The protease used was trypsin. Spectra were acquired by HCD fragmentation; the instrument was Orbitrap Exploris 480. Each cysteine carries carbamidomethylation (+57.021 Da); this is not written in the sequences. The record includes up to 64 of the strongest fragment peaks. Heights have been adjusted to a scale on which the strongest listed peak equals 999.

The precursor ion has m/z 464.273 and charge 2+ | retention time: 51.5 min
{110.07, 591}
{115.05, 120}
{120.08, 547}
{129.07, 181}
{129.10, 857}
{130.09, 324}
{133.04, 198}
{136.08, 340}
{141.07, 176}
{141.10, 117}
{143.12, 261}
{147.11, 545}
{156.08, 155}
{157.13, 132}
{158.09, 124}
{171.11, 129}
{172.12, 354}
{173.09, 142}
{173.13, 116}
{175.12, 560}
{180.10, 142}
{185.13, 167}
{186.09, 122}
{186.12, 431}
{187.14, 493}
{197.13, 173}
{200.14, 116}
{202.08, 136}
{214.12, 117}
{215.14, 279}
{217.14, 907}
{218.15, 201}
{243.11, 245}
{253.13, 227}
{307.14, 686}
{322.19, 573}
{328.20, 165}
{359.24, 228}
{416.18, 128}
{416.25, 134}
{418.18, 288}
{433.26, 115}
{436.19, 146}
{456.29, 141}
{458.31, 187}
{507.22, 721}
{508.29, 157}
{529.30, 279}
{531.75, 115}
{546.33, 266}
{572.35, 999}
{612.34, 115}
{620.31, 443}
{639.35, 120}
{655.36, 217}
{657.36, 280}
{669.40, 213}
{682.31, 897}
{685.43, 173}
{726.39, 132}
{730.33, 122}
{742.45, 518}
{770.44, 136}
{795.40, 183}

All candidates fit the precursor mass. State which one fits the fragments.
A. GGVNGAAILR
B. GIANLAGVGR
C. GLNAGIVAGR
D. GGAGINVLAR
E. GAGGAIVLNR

GGAGINVLAR, listed as D. Matched b and y fragment ions: 3 for A, 3 for B, 3 for C, 9 for D and 6 for E.

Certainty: very strong, 99%
Labelled peaks: b2 = 115.05, a3 = 158.09, y1 = 175.12, b3 = 186.09, b4 = 243.11, y3 = 359.24, y4 = 458.31, y5 = 572.35, y6 = 685.43, y7 = 742.45